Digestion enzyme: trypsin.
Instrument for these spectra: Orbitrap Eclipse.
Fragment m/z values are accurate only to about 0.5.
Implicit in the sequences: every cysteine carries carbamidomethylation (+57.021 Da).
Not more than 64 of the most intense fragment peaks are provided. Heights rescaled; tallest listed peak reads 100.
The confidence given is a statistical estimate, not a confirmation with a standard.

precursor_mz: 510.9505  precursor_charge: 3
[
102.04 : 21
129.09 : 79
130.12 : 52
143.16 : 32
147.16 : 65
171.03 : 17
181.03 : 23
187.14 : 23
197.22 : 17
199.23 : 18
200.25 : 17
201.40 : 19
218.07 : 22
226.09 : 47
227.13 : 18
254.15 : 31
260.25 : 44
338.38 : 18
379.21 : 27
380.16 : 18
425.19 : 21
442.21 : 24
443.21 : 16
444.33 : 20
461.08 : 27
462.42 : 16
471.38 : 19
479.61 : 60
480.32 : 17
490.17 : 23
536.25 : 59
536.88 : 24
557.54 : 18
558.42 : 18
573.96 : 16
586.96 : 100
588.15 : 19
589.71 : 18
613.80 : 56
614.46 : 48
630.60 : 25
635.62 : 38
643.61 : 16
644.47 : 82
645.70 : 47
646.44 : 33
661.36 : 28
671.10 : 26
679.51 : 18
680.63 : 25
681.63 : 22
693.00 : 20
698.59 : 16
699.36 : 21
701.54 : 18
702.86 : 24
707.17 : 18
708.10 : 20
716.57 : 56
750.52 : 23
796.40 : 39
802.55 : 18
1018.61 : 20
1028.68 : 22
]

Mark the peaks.
129.09 y1-H2O | 143.16 a2 | 147.16 y1 | 171.03 b2 | 218.07 y2 | 254.15 b3-H2O | 442.21 y4-H2O | 536.25 b10 2+ | 573.96 y10 2+ | 630.60 y11 2+ | 693.00 b13 2+ | 716.57 y13 2+

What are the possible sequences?
* VATLETEKQALEAK [very high, 99%]

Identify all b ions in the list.
b2, b10 and b13.

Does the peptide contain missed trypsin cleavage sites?
Number missed: 1, directly after K8.